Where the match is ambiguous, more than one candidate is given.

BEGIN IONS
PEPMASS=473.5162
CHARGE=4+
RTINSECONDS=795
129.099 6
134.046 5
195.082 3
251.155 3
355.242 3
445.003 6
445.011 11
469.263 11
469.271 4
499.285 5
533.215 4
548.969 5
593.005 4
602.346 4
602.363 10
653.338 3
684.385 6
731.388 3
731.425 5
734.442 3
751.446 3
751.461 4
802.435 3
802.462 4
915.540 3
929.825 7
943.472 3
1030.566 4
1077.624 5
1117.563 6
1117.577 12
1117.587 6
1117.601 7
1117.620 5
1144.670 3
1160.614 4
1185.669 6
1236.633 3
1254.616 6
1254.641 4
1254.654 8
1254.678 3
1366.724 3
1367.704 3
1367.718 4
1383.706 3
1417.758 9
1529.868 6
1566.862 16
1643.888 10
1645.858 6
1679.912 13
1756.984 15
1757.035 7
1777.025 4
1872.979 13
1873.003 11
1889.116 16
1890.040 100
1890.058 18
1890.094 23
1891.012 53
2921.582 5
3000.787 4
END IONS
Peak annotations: 602.363 y(5), 802.435 y(7) +AE, 915.540 y(8) +L, 1030.566 y(9) +D, 1117.587 y(10) +S, 1254.641 y(11) +H, 1367.718 y(12) +I, 499.285 y(13) 3+ +K, 1566.862 y(14) +A, 1679.912 y(15) +I, 1777.025 y(16) +P, 593.005 y(16) 3+, 445.003 y(16) 4+, 1236.633 y(11)-H2O, 469.263 precursor-NH3 4+
ID: NPIAKIHSDLAEERGLK (confidence 99%)
Modifications: none
Precursor error: +1.8 ppm
Explained intensity: 17%
Backbone bonds with an ion: 11 of 16
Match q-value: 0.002
Neutral mass: 1890.036 Da
Order not shown by the fragments: A11-E12, E13-K17

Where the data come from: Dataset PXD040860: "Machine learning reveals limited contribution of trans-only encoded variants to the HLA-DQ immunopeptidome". Species sampled: Homo sapiens. The analysis was done without digesting the sample with a protease. Acquisition instrument: TripleTOF 5600.